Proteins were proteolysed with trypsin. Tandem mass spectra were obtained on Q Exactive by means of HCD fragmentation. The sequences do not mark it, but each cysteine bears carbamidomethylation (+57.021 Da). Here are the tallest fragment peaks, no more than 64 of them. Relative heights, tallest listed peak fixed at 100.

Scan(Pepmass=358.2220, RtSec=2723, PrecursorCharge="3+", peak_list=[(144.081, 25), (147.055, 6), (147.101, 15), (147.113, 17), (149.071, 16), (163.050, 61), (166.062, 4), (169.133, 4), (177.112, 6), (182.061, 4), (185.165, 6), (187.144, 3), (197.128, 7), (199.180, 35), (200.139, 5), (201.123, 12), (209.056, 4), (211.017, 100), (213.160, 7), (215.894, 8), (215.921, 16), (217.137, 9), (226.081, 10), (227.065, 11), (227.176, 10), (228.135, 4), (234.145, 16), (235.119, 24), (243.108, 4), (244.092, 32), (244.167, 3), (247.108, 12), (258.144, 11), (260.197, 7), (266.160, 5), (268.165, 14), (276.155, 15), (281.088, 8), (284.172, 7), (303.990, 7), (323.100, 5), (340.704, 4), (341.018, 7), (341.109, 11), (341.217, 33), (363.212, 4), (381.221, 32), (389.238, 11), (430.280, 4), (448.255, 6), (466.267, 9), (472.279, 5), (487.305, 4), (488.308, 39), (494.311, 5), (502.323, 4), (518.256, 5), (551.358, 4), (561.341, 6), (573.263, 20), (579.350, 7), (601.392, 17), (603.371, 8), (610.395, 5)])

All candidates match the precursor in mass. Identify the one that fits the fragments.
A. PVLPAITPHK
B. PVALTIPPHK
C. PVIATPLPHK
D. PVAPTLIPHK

PVAPTLIPHK, listed as D.

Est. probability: 99%
Annotated peaks:
- 147.113: y1
- 169.133: a2
- 197.128: b2
- 266.160: y2-H2O
- 268.165: b3
- 284.172: y2
- 363.212: y3-H2O
- 381.221: y3
- 448.255: b5-H2O
- 466.267: b5
- 488.308: y9(2+)
- 494.311: y4
- 551.358: a6
- 561.341: b6-H2O
- 579.350: b6